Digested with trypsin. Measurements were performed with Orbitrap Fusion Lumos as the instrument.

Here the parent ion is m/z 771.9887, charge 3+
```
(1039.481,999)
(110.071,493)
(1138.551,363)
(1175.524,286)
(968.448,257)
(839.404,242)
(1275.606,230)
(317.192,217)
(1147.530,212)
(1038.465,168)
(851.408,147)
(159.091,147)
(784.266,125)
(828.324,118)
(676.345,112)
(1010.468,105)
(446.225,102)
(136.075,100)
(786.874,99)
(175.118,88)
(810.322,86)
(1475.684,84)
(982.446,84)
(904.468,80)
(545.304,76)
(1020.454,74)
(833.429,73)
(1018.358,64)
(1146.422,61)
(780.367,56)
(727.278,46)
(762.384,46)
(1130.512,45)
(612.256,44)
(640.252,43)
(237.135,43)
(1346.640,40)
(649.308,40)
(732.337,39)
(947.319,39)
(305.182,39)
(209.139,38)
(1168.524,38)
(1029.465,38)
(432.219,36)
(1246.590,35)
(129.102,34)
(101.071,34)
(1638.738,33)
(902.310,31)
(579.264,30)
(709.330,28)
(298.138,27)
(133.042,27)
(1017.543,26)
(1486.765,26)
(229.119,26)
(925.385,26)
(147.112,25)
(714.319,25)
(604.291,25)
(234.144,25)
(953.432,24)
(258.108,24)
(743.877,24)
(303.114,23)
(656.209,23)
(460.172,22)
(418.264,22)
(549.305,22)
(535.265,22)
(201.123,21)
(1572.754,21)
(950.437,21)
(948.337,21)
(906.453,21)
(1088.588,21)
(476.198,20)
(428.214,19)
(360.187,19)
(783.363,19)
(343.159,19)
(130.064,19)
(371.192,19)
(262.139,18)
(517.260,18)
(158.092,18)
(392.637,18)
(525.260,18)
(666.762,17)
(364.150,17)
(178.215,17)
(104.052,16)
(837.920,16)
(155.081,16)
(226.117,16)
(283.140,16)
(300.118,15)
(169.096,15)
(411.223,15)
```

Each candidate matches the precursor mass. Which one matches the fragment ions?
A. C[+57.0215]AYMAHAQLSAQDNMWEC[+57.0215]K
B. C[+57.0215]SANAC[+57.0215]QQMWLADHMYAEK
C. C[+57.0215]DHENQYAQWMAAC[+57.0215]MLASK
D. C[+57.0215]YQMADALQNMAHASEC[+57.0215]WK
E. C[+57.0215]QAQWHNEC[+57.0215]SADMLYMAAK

C[+57.0215]DHENQYAQWMAAC[+57.0215]MLASK, labeled C.

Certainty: secure, 99%
Labelled peaks: 101.071 Imm-Q; 104.052 Imm-M; 110.071 Imm-H; 129.102 y1-H2O; 133.042 a1; 136.075 Imm-Y; 147.112 y1; 159.091 Imm-W; 201.123 y4-NH3^2+; 234.144 y2; 305.182 y3; 392.637 b6^2+; 418.264 y4; 476.198 int AC[+57.0215]ML; 549.305 y5; 656.209 b5; 666.762 b10^2+; 709.330 y6; 780.367 y7; 784.266 b6; 851.408 y8; 947.319 b7; 982.446 y9; 1018.358 b8; 1146.422 b9; 1168.524 y10